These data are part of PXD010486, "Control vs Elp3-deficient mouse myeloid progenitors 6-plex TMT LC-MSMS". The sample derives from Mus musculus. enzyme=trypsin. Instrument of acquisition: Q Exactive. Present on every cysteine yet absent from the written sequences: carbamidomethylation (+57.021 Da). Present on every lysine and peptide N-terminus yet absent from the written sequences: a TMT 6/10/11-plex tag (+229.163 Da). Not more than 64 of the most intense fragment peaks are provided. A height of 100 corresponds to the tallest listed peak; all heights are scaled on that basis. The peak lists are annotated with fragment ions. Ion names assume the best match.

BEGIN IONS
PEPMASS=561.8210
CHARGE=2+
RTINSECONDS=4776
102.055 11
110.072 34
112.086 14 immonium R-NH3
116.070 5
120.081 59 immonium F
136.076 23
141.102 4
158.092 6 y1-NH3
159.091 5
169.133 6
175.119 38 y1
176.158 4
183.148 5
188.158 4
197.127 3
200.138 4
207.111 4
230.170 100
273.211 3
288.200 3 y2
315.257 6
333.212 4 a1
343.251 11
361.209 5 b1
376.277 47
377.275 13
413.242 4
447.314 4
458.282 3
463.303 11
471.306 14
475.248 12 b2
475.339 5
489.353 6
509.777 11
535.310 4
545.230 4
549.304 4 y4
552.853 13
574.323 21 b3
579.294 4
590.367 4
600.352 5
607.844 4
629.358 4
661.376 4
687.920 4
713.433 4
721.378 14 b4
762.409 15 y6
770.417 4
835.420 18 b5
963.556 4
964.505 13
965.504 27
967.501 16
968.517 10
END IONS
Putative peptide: MNVFNIR (0.98)
Mods: only the fixed ones; Formula: C47[13C]4H84N13[15N]O12S; Share of listed intensity explained: 31%; Bond coverage: 6 of 6; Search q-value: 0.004; Species: Mus musculus; Measured neutral mass: 1121.627 Da; Residues the ladder does not order: none